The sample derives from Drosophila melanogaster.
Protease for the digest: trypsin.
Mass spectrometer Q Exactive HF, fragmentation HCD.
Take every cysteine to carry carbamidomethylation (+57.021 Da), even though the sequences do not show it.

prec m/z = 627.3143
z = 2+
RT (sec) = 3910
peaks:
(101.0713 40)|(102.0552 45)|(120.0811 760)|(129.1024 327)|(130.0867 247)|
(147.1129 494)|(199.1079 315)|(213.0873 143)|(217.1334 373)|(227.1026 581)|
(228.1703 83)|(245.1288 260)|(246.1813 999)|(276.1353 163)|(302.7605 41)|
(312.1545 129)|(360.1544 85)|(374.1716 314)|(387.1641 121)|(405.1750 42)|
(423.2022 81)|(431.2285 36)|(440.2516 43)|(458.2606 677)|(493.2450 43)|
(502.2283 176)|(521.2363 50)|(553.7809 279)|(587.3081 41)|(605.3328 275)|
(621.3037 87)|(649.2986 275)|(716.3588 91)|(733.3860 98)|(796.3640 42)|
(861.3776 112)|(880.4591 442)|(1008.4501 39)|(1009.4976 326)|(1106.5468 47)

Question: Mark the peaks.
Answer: 147.1129 y1, 246.1813 y2, 458.2606 y4, 605.3328 y5, 733.3860 y6, 880.4591 y7, 1009.4976 y8, 1106.5468 y9, 553.7809 y9++, 245.1288 b2, 374.1716 b3, 521.2363 b4, 649.2986 b5, 796.3640 b6, 1008.4501 b8, 129.1024 y1-H2O, 130.0867 y1-NH3, 228.1703 y2-H2O, 440.2516 y4-H2O, 716.3588 y6-NH3, 217.1334 a2, 493.2450 a4, 621.3037 a5, 199.1079 internal-PE-CO, 213.0873 internal-PD, 227.1026 internal-PE, 276.1353 internal-FQ, 312.1545 internal-PDV, 360.1544 internal-FPD, 387.1641 internal-EFQ-H2O, 405.1750 internal-EFQ, 423.2022 internal-FQF, 502.2283 internal-PEFQ, 101.0713 Imm-Q, 102.0552 Imm-E, 120.0811 Imm-F

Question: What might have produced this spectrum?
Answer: FPEFQFPDVK 0.99